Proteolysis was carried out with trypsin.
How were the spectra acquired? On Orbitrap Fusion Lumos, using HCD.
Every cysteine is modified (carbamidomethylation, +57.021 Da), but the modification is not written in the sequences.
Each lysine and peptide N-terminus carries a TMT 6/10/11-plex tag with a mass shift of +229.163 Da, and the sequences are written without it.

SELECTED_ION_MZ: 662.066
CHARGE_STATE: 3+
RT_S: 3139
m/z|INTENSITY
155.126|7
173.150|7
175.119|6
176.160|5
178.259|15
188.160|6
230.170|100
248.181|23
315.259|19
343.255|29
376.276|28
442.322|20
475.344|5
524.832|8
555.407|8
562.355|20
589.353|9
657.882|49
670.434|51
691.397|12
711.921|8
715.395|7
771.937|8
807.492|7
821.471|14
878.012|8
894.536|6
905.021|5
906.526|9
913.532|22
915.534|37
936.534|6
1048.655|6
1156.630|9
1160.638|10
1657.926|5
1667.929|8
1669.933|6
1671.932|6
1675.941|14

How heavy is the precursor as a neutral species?
1983.176 Da = 3 × (m/z − 1.00728).

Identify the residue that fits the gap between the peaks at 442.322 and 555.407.
The gap amounts to 113.085; the matching residue is leucine or isoleucine (L/I) at residue mass 113.084.

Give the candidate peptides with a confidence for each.
IVLDHEKEWK, probability 0.99

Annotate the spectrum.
[(230.170, "cleaved tag"), (315.259, "a1"), (343.255, "b1"), (376.276, "y1"), (442.322, "b2"), (524.832, "y4++"), (555.407, "b3"), (562.355, "y2"), (589.353, "y5++"), (657.882, "y6++"), (670.434, "b4"), (691.397, "y3"), (711.921, "b8++"), (715.395, "y7++"), (771.937, "y8++"), (807.492, "b5"), (821.471, "y9++"), (936.534, "b6"), (1048.655, "y4")]

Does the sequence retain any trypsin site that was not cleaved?
Cleavage did not occur after K7; the total is 1.

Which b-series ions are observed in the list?
b1, b2, b3, b4, b5, b6 and b8.